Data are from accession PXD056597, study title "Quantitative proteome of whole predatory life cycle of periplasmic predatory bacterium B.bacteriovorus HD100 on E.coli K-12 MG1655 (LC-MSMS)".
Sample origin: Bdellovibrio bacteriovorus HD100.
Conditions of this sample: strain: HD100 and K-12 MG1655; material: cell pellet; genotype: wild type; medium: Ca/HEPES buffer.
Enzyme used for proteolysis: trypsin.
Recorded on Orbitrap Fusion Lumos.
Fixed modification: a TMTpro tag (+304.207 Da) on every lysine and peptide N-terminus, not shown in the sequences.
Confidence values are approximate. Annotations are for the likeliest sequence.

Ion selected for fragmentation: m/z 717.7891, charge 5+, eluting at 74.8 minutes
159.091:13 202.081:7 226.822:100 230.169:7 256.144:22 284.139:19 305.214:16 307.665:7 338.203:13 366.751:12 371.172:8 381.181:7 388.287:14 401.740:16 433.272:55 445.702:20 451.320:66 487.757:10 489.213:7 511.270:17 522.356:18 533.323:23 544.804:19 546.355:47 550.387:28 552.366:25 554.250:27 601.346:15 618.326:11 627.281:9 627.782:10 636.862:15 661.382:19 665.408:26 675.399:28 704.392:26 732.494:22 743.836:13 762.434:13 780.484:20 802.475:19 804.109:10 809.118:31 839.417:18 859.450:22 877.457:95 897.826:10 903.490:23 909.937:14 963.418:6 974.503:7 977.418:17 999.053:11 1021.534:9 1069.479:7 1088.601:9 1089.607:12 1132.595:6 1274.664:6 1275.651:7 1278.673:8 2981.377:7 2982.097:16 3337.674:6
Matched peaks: 451.32 y1 +K; 550.39 y2 +V; 665.41 y3 +D; 802.48 y4 +H; 401.74 y4^2; 1088.60 y7 +GTQ; 544.80 y7^2; 601.35 y8^2 +I; 636.86 y9^2 +A; 661.38 y12^3 +NKY; 704.39 y13^3 +E; 809.12 y16^3 +SNI; 903.49 y18^3 +PW; 433.27 b1 +Q; 546.36 b2 +L; 675.40 b3 +E; 762.43 b4 +S; 877.46 b5 +D; 974.50 b6 +P; 859.45 b5-18; 202.08 internal-SN; 256.14 internal-PW-28; 284.14 internal-PW; 371.17 internal-PWS; 159.09 W immonium; 305.21 cleaved tag
Peptide: QLESDPWSNIENKYAIGTQHDVK
Chance of being right: 0.99
Other candidates: none in contention
Modifications: only the fixed ones
Elemental formula: C141[13C]21H253N35[15N]6O49
Monoisotopic mass: 3583.9092 Da
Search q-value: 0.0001
Protein match: Small ribosomal subunit protein bS1 (rpsA, Q6MP05)
Position in protein: 468-490
Protein's organism: Bdellovibrio bacteriovorus
Neutral mass: 3583.909 Da